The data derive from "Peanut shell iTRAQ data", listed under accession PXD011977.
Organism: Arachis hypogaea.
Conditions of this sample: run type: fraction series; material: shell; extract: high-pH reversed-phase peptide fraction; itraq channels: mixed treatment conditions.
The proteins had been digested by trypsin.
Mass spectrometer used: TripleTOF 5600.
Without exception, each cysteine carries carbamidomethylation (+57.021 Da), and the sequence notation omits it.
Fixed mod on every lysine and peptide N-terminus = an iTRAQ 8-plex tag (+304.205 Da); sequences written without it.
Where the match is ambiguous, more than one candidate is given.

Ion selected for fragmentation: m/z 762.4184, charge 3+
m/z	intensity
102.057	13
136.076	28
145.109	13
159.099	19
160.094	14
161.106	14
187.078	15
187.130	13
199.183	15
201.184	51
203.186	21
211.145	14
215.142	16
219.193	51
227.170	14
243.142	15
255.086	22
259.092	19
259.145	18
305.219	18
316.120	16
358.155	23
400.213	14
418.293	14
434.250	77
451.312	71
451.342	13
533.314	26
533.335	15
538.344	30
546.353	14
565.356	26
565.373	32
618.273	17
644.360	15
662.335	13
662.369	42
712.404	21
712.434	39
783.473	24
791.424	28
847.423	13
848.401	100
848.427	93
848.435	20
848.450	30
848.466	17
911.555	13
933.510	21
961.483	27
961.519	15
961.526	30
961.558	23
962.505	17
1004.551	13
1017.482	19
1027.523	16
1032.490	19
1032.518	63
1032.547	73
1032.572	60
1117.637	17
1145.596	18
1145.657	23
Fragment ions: 451.312 y1, 565.356 y2, 712.434 y3, 783.473 y4, 1027.523 y6, 434.250 b1, 533.314 b2, 662.369 b3, 791.424 b4, 848.427 b5, 961.519 b6, 1032.547 b7, 1145.657 b8, 644.360 b3-H2O, 933.510 a6, 1004.551 a7, 1117.637 a8
Top hit: EVEEGLALLEDAFNK
Est. probability: 0.99
Runners-up: n/a
Modifications: only the fixed ones
Monoisotopic mass: 2284.2412 Da
Precursor error: -3.4 ppm
Matched intensity: 36%
From protein: glutathione transferase (Ahy_B03g062664, A0A444ZUW5)
Order not fixed by the main ion series: E10-D11